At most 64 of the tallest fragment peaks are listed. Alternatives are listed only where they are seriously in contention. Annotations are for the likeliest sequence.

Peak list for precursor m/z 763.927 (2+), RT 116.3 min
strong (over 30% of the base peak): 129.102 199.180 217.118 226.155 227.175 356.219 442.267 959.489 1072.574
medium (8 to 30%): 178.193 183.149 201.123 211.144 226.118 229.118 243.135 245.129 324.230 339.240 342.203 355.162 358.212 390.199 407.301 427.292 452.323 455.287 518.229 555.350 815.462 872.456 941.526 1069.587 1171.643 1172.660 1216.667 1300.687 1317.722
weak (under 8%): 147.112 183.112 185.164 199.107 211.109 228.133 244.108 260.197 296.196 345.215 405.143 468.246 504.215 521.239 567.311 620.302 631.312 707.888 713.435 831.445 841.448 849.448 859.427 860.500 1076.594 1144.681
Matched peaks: {"217.118": "y2 +PT", "345.215": "y3 +K", "442.267": "y4 +P", "555.350": "y5 +L", "872.456": "y8 +GEM", "959.489": "y9 +S", "1072.574": "y10 +L", "1171.643": "y11 +V", "1300.687": "y12 +E", "227.175": "b2 +LL", "356.219": "b3 +E", "455.287": "b4 +V", "199.107": "y2-H2O", "199.180": "a2", "427.292": "a4", "183.112": "LS-H2O internal", "183.149": "LP-CO internal", "201.123": "LS internal", "211.109": "EV-H2O internal", "211.144": "LP internal", "226.155": "PK internal", "229.118": "EV internal", "243.135": "LE internal", "339.240": "LPK internal", "342.203": "LEV internal", "405.143": "SGEM internal"}
Sequence: LLEVLSGEMLPKPT [near certain, 99%]
Cleavages seen: 9 of 13; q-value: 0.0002; Protein: Spectrin beta chain, erythrocytic (SPTB, P11277); Position in protein: 91-104; Organism: Homo sapiens; Neutral mass: 1525.839 Da

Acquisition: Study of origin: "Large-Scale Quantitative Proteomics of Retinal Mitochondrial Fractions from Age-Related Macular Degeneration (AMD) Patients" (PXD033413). The sample derives from Homo sapiens. Sample conditions: material: retinal pigment epithelium, organelle-enriched fraction; clinical group: early AMD (Minnesota Grading System stage 2). Proteolytic enzyme: trypsin. Measurements were performed with Orbitrap Fusion Lumos as the instrument.